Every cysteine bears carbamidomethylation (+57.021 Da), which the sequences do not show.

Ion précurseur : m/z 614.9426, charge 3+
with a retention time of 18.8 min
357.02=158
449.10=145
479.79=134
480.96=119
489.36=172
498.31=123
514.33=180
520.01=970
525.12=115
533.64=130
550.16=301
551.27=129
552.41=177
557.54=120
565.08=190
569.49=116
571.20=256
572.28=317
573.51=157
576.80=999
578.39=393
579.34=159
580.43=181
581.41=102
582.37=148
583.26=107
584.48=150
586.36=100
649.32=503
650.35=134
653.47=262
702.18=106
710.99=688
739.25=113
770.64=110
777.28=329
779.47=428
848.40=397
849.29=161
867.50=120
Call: DGLHDSNKQAQAENCR
ID confidence: 99%
Other contenders: none in contention
Modifications: only the fixed ones
Theoretical neutral mass: 1841.8075 Da
Precursor mass error: -0.8 ppm
Share of listed intensity explained: 62%
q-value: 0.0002
Protein: Protein SSO2 (SSO2, P39926)
Position in protein: 108-123
Species: Saccharomyces cerevisiae
Neutral mass: 1841.806 Da
Order taken from the database: G2-L3, S6-N7, N14-R16
Annotated peaks:
mz,ion
449.10,y3
498.31,b9 2+
520.01,y13 3+
533.64,b10 2+
576.80,y15 3+
578.39,y4
579.34,y4 isotope
649.32,y5
650.35,y5 isotope
653.47,y11 2+
710.99,y12 2+
739.25,b7
777.28,y6
779.47,y13 2+
848.40,y7
849.29,y7 isotope
867.50,b8

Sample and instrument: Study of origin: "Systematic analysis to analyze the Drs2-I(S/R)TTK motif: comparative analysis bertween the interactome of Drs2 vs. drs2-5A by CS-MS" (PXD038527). The biological source of the sample is Saccharomyces cerevisiae. The study examines which proteins bind the ISTTK motif in the N-terminal tail of the yeast flippase Drs2. GFP pull-downs after in vivo DSSO crosslinking compare the interactome of Drs2-GFP with that of the drs2-5A-GFP mutant (ISTTK replaced by AAAAA). Recorded for this sample: material: cells; treatment: DSSO crosslinking 2.5 mM; extract: GFP-Trap pull-down. Enzyme used for proteolysis: trypsin. The instrument was LTQ Orbitrap Velos, and the fragmentation method was CID. Fragments were measured at unit resolution, so match them within 0.5 m/z.